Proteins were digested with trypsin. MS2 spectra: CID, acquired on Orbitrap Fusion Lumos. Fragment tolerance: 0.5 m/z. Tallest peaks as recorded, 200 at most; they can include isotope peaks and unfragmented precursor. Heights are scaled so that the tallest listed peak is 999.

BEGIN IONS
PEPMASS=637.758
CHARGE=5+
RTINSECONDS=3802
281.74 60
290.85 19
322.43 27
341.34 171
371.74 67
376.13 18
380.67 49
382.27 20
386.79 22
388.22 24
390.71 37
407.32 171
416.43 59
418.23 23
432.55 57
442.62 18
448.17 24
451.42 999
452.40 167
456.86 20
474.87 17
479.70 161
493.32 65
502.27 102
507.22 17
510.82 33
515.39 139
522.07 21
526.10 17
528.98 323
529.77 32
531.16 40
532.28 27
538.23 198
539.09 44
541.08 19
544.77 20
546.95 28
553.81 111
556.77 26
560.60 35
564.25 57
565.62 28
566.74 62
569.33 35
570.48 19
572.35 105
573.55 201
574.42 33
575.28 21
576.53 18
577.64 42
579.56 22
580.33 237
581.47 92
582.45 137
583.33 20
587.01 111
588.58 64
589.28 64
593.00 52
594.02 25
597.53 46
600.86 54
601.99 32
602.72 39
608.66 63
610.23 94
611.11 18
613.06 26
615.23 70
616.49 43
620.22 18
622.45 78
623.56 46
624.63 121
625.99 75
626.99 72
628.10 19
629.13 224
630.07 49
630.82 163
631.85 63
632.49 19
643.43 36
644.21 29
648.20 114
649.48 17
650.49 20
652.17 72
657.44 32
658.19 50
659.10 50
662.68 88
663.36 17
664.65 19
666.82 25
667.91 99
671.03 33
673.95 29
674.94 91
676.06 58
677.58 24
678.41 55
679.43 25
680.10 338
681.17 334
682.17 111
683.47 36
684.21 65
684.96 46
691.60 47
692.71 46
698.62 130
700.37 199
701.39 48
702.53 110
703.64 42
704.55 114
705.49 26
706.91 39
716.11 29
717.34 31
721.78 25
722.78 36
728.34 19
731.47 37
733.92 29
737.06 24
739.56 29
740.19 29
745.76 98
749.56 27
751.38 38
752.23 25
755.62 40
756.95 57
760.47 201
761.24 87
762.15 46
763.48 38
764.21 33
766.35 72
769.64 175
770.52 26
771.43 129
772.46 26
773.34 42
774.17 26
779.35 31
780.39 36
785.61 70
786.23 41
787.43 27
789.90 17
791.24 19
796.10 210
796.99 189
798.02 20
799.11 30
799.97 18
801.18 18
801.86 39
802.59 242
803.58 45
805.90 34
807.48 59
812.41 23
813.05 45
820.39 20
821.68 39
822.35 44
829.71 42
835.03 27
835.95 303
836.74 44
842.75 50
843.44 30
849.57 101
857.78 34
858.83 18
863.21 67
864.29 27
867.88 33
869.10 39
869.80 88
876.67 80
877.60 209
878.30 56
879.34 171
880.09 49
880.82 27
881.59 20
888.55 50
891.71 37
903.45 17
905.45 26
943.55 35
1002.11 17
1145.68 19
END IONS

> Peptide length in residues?
Residue count: 26.

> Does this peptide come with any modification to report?
Yes, this peptide has a TMTpro tag on the N-terminus and a TMTpro tag on K26.

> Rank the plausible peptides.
{"(+304.21)-LLQTAATAAQQGGQANHPTAAVVTEK(+304.21)": 0.99}

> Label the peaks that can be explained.
451.42 y1; 835.95 y13++; 580.33 y2; 760.47 b4; 341.34 y3++; 879.34 y5; 452.40 y1 isotope; 771.43 y12++; 704.55 y18+++; 581.47 y2 isotope; 418.23 b1

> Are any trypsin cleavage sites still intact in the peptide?
There are none.

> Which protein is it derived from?
Signal transducer and activator of transcription 3 (STAT3, P40763), residues 115 to 140.

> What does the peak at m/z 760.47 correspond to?
m/z 760.47 is due to b4, that is, the first 4 residues (LLQT), charge 1+.

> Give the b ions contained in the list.
b1 and b4.